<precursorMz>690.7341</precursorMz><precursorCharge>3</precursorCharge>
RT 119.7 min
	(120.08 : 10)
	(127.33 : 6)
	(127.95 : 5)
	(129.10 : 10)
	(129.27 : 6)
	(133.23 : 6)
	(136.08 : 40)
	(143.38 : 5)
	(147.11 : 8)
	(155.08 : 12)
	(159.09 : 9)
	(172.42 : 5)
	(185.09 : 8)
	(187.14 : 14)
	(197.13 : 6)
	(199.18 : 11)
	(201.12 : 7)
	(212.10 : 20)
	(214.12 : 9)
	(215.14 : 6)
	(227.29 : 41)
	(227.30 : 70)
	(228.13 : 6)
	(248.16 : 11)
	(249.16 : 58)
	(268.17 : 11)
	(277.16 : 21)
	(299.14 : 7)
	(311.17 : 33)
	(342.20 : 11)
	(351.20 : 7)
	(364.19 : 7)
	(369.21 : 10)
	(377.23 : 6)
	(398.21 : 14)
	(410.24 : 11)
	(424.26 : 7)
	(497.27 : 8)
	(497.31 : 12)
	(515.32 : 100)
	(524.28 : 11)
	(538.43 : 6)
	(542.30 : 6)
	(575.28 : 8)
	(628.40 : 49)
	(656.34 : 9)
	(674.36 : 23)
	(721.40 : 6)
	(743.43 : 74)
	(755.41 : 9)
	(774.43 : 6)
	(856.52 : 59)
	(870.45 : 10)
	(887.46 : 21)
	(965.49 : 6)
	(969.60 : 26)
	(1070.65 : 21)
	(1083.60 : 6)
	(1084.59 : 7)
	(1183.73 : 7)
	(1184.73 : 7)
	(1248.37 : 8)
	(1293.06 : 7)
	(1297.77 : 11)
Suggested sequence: IYSPNVVNLTLIDLPGLTK, probability 99%
PTMs: none | Precursor mass error: +1.6 ppm | Explained intensity: 76% | Bonds covered: 14 of 18 | Order not fixed by the main ion series: I1-Y2, P4-N5, P15-L17
Fragment annotation: 129.10 = y1-H2O, 136.08 = Y immonium, 147.11 = y1, 155.08 = int(PG), 185.09 = int(SP), 187.14 = int(LT-CO), 197.13 = int(LT-H2O), 201.12 = y4-NH3++, 212.10 = int(PN), 214.12 = int(NV), 215.14 = int(LT), 228.13 = int(NL), 248.16 = y2, 249.16 = a2, 268.17 = int(LPG), 277.16 = b2, 299.14 = int(SPN), 311.17 = int(PNV), 342.20 = int(LID), 364.19 = b3, 369.21 = int(PGLT), 398.21 = int(SPNV), 410.24 = int(PNVV), 497.31 = y5-H2O, 515.32 = y5, 524.28 = int(PNVVN), 575.28 = b5, 628.40 = y6, 656.34 = b6-H2O, 674.36 = b6, 743.43 = y7, 755.41 = b7-H2O, 856.52 = y8, 870.45 = b8-NH3, 887.46 = b8, 969.60 = y9, 1070.65 = y10, 1083.60 = b10-H2O, 1183.73 = y11, 1184.73 = y11 13C, 1297.77 = y12

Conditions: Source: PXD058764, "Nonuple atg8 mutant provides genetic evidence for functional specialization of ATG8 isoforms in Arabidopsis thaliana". Species sampled: Arabidopsis thaliana. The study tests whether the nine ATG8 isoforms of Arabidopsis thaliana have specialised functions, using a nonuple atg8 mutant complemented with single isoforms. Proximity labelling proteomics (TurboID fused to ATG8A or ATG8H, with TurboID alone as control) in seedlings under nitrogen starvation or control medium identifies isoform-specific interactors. Recorded for this sample: strain: Col-0; material: seedlings, 7-day-old; extract: streptavidin pull-down of biotinylated proteins, on-bead trypsin digest. The proteins had been digested by trypsin. Spectra from Orbitrap Exploris 480, fragmentation method HCD.